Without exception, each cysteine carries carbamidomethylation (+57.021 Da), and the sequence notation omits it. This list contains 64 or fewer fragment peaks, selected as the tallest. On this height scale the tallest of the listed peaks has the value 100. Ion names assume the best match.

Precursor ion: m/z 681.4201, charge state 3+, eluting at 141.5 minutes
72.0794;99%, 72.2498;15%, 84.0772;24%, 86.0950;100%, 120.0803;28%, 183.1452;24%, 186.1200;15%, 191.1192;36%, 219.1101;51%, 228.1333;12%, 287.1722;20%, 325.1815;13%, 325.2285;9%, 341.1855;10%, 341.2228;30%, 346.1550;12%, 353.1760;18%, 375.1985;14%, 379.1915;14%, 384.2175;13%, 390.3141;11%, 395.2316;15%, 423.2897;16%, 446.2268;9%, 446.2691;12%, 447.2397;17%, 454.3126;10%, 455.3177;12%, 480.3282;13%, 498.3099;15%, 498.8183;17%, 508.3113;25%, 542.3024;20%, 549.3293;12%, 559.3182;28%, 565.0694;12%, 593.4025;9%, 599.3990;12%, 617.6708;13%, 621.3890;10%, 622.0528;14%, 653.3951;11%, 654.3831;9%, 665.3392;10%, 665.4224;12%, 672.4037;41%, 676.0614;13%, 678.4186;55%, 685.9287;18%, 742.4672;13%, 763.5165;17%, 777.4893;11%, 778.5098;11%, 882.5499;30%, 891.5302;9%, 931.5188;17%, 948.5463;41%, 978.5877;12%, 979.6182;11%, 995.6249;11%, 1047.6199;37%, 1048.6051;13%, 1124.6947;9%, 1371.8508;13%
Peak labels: y3 +FTK = 395.2316; y4 +I = 508.3113; y5 +L = 621.3890; y6 +G = 678.4186; y7 +V = 777.4893; y8 +N = 891.5302; y8(2+) = 446.2691; y9 +G = 948.5463; y10 +V = 1047.6199; y13(2+) +PLL = 685.9287; y14(2+) +I = 742.4672; b2 +AF = 219.1101; b5 +LNL = 559.3182; b6 +I = 672.4037; b8 +PL = 882.5499; b9 +L = 995.6249; y9-NH3 = 931.5188; b5-NH3 = 542.3024; b9-NH3 = 978.5877; a2 = 191.1192; int(LN) = 228.1333; V immonium = 72.0794; L/I immonium = 86.0950; F immonium = 120.0803
ID: AFLNLIPLLVGNVGLIFTK (0.99)
Calculated monoisotopic mass: 2041.2340 Da; Precursor mass error: +2.2 ppm; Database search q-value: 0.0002; From protein: 60S acidic ribosomal protein P0 (L484_026391, W9R644); Measured neutral mass: 2041.238 Da; Order not fixed by the main ion series: A1-F2, L3-L5, P7-L8, F17-K19

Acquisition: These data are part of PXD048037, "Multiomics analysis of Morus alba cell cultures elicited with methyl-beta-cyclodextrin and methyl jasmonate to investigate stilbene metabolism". Species of origin: Morus alba. Experimental condition: material: suspension culture cells; extract: total protein, phenol extraction, tryptic digest. The sample was digested using trypsin. Tandem mass spectra were obtained on 6550 iFunnel Q-TOF LC/MS by means of CID fragmentation.